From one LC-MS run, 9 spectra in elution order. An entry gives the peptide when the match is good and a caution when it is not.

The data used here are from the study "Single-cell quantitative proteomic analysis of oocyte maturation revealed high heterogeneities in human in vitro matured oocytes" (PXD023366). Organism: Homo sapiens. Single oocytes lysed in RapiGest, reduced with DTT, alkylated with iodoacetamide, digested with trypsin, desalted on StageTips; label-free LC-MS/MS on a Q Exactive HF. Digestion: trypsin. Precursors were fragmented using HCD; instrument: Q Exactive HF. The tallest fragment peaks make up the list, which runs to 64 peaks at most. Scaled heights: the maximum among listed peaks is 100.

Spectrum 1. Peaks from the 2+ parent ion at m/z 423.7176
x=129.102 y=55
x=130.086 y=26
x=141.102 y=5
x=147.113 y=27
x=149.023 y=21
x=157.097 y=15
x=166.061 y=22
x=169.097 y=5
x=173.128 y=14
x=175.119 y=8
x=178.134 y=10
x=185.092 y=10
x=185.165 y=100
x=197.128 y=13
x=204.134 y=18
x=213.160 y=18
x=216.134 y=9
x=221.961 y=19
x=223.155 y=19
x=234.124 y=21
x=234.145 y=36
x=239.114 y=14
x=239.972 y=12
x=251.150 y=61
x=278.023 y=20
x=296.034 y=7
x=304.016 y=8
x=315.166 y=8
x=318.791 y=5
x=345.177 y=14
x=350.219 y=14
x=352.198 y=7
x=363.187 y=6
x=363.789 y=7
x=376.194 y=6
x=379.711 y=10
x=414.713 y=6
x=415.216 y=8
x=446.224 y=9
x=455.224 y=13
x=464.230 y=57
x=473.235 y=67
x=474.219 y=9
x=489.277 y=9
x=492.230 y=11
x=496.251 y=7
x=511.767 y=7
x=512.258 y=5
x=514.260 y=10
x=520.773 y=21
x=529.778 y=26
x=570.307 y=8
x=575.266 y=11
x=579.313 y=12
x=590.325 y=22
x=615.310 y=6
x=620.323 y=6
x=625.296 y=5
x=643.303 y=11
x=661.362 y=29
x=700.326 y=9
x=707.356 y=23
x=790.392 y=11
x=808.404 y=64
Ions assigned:
y1 147.113
y2 204.134
b2 216.134
b6 643.303
b7 700.326
y1-H2O 129.102
y1-NH3 130.086
b6-H2O 625.296
a6 615.310
prec-H2O^2 414.713
ID: KSPNDTGK, probability 55% / another sequence or form, probability 45%
Probably co-isolated: LVLHTSKEESK/3 at m/z 424.24, with b2 213.160, y2 234.145, y3 363.187, y4 492.230, y5 620.323, y6 707.356, y7 808.404

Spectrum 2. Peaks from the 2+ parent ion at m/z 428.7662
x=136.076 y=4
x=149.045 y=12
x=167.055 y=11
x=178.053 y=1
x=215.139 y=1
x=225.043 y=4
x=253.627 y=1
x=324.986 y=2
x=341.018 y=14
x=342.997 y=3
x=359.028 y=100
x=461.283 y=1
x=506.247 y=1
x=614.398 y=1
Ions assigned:
y5 614.398
a2 215.139
ID: IELTPKR, probability 60% / another sequence or form, probability 40%

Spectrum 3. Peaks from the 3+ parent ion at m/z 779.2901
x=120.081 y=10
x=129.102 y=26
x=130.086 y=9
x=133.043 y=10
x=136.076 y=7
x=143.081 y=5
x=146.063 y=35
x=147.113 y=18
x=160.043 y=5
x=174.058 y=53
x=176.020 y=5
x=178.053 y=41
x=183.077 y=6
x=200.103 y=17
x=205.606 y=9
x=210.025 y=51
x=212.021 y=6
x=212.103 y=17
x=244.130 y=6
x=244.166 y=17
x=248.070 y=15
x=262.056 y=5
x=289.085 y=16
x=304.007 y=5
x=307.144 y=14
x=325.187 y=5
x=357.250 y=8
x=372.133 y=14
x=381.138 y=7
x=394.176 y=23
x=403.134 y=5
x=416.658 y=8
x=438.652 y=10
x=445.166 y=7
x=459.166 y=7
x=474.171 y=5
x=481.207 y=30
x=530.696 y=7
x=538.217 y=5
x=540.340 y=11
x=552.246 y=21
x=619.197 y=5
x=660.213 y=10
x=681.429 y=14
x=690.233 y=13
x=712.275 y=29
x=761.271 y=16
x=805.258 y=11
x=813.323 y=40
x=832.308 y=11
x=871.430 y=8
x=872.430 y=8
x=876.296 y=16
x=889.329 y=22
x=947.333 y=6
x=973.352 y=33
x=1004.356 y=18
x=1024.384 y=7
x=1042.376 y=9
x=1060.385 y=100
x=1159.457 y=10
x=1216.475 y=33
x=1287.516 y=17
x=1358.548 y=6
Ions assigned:
y1 147.113
y2 307.144
y3 394.176
y4 481.207
y5 552.246
y6 712.275
y7 813.323
y8 973.352
y9 1060.385
y9^2 530.696
y10 1159.457
y11 1216.475
y12 1287.516
y13 1358.548
y19^2 1024.384
b1 174.058
b2 289.085
b5 660.213
y1-H2O 129.102
y1-NH3 130.086
y9-H2O 1042.376
a1 146.063
internal AA 143.081
internal AAG 200.103
internal PN 212.103
internal GVS 244.130
internal C[Carbamidomethyl]S 248.070
internal PNC[Carbamidomethyl] 372.133
internal PNC[Carbamidomethyl]S 459.166
internal PNC[Carbamidomethyl]SC[Carbamidomethyl] 619.197
internal PNC[Carbamidomethyl]SC[Carbamidomethyl]A 690.233
Imm-C(cam) 133.043
ID: [Acetyl]-MDPNC[Carbamidomethyl]SC[Carbamidomethyl]AAAGVSC[Carbamidomethyl]TC[Carbamidomethyl]ASSC[Carbamidomethyl]K, probability 99%

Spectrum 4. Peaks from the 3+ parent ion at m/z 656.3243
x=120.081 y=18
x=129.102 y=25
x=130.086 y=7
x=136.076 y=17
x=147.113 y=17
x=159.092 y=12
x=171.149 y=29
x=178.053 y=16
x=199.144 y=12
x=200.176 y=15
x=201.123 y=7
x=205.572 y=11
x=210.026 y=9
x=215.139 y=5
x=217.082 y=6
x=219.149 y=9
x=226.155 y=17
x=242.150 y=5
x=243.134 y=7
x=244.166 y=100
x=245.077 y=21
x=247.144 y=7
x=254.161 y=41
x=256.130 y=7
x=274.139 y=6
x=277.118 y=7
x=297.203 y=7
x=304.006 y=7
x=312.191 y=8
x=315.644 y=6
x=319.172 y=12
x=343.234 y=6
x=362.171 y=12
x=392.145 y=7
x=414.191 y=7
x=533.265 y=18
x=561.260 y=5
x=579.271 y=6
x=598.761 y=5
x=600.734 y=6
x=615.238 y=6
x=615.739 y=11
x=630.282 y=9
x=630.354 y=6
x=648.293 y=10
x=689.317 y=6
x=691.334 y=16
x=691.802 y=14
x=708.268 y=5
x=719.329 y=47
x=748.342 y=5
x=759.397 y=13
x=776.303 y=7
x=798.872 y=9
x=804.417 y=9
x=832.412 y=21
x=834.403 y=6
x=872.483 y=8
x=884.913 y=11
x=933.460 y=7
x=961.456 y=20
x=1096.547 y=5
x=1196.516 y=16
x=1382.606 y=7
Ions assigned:
y3 319.172
y11 1196.516
y11^2 598.761
y12 1382.606
y12^2 691.802
y13^2 748.342
y14^2 798.872
y16^2 884.913
b2 199.144
a2 171.149
Imm-F 120.081
Imm-W 159.092
ID: VVTATLWGEDADKFDGSR, probability 90%

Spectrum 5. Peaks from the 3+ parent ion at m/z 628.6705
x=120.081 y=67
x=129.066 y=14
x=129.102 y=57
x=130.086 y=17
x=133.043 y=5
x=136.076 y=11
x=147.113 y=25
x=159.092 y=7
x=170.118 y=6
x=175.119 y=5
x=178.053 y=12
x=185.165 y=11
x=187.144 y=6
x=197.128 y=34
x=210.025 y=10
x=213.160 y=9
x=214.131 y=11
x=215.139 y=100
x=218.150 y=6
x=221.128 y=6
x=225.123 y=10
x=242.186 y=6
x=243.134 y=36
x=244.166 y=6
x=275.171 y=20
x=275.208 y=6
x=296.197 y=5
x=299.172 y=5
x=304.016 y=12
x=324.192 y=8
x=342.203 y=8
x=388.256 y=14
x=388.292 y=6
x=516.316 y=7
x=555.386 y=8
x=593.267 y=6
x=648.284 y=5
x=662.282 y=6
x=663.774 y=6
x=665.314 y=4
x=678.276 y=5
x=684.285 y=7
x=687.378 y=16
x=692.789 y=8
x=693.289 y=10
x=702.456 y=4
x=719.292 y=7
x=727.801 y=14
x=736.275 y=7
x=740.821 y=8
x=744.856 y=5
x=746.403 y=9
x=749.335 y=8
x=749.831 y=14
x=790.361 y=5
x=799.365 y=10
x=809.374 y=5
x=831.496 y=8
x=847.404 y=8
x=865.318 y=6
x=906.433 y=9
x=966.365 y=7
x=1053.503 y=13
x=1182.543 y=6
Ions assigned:
y1 147.113
y2 275.208
y3 388.292
y6 746.403
y7 906.433
y8 1053.503
y9 1182.543
y10^2 665.314
b2 242.186
b5 555.386
b6 702.456
b7 831.496
y1-H2O 129.102
y1-NH3 130.086
Imm-F 120.081
Imm-C(cam) 133.043
ID: KLTLVFEFC[Carbamidomethyl]DQDLKK, probability 99%

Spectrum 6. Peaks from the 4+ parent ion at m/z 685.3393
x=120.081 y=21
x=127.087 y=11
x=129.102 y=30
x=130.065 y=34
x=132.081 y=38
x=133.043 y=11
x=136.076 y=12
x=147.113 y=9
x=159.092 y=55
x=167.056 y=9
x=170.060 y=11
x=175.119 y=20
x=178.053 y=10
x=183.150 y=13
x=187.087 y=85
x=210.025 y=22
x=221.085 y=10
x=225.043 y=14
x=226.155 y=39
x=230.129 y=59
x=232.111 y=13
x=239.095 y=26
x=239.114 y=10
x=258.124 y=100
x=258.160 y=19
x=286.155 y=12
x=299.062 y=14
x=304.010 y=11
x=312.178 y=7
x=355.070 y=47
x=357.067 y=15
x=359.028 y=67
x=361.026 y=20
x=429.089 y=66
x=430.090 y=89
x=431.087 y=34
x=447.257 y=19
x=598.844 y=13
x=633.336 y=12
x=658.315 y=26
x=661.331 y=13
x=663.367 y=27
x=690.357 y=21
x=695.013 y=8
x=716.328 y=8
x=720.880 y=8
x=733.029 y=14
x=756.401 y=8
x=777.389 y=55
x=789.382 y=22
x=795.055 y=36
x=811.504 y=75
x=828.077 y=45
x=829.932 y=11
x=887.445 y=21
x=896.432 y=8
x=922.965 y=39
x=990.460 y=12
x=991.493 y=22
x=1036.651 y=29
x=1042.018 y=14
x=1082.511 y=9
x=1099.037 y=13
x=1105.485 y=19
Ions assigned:
y1 175.119
y2 312.178
y8 990.460
y9 1105.485
y11^2 658.315
y20^3 789.382
b8 896.432
b9 1082.511
a1 133.043
a2 232.111
Imm-F 120.081
Imm-W 159.092
ID: C[Carbamidomethyl]VLTHSPTWIIDPIDGTC[Carbamidomethyl]NFVHR, probability 90%

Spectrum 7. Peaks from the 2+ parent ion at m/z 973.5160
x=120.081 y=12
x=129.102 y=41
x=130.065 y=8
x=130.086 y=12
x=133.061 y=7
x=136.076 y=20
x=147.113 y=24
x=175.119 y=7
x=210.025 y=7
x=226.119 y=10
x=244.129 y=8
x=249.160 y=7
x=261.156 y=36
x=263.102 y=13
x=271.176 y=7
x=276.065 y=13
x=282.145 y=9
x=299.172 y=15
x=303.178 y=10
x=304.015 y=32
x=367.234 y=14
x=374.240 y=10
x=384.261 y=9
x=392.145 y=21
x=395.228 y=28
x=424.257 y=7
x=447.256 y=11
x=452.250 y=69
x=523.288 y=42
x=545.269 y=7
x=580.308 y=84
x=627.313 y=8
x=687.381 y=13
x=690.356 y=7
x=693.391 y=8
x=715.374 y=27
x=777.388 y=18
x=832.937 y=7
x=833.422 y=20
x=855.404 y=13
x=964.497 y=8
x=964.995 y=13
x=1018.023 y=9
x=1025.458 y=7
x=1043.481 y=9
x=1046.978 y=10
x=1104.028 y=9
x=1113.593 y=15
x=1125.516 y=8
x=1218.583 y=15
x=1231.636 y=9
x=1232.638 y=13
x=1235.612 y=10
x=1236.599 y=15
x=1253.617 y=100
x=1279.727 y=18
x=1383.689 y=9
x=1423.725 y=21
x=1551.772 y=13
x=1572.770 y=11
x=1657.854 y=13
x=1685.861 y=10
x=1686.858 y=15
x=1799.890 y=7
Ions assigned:
y1 147.113
b2 261.156
b3 374.240
b13 1572.770
b14 1685.861
b15 1799.890
y1-H2O 129.102
y1-NH3 130.086
y2-NH3 244.129
b12-H2O 1423.725
a14 1657.854
prec-H2O^2 964.497
prec-NH3^2 964.995
Imm-F 120.081
b14 isotope 1686.858
ID: IFITMM[Oxidation]SKSVRMMLNK, probability 40% / IFITM[Oxidation]MSKSVRMMLNK, probability 35% / IFITMMSKSVRM[Oxidation]MLNK, probability 10% / IFITMMSKSVRMM[Oxidation]LNK, probability 5%
These differ only in where the modification sits.

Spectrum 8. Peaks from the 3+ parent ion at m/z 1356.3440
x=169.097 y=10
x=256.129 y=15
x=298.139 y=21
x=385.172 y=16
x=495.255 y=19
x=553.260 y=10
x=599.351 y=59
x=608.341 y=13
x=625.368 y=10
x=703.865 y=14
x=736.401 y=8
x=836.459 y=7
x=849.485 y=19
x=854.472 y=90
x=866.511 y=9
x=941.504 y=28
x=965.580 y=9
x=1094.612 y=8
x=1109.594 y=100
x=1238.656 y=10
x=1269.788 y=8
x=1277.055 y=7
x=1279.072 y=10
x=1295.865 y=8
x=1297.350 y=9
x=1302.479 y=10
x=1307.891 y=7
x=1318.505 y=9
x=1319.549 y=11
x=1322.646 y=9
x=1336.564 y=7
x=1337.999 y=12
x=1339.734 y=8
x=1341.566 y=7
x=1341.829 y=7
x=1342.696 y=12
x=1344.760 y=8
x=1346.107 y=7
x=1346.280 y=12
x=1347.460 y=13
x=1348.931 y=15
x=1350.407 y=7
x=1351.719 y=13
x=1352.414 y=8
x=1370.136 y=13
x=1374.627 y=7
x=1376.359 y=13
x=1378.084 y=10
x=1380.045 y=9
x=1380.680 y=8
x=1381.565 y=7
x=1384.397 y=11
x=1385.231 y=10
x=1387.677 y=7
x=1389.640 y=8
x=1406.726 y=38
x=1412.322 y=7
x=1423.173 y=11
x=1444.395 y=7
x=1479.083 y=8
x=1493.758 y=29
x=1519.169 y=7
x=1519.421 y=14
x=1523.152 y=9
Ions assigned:
y5 599.351
y8 854.472
y9 941.504
y11 1109.594
y14 1406.726
y14^2 703.865
y15 1493.758
b6 625.368
b8 866.511
b9 965.580
b10 1094.612
y8-H2O 836.459
b5-NH3 495.255
b6-NH3 608.341
b7-NH3 736.401
b8-NH3 849.485
internal PA 169.097
internal SPA 256.129
internal PAE 298.139
internal SPAE 385.172
internal PAEPAS 553.260
ID: QIGNVLQIVESC[Carbamidomethyl]SQLQGFQSEEVSPAEPASPGTPQQVK, probability 90%

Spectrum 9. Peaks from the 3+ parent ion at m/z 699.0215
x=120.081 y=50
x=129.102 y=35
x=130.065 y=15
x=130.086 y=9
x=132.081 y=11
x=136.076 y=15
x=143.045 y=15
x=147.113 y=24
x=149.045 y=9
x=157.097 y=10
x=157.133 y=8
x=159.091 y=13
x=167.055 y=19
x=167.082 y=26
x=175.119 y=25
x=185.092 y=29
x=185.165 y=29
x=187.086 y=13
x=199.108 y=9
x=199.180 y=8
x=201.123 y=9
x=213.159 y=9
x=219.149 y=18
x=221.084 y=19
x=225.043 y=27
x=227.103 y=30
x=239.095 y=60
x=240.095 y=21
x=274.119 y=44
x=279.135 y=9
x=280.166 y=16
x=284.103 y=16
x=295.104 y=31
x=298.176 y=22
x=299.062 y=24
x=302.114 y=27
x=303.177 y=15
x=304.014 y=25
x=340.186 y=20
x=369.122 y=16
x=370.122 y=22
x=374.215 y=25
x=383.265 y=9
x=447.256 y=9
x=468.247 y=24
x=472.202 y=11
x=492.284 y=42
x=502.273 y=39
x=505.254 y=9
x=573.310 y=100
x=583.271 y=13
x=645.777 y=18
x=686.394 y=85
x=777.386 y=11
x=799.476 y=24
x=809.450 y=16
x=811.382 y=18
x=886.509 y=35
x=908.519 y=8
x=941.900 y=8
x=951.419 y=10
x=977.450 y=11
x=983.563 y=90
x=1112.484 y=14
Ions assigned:
y1 175.119
y2 303.177
y3 374.215
y4 502.273
y5 573.310
y6 686.394
y7 799.476
y8 886.509
y9 983.563
y9^2 492.284
b2 302.114
b9 1112.484
b2-H2O 284.103
a2 274.119
internal PS-CO 157.097
internal PS-H2O 167.082
internal PS 185.092
internal PE-CO 199.108
internal SI 201.123
internal PE 227.103
internal IPS-H2O 280.166
internal IPS 298.176
internal PEL 340.186
internal PELQ 468.247
internal LQDD 472.202
internal PELQD 583.271
Imm-W 159.091
ID: DWPELQDDIPSILAQAQR, probability 99%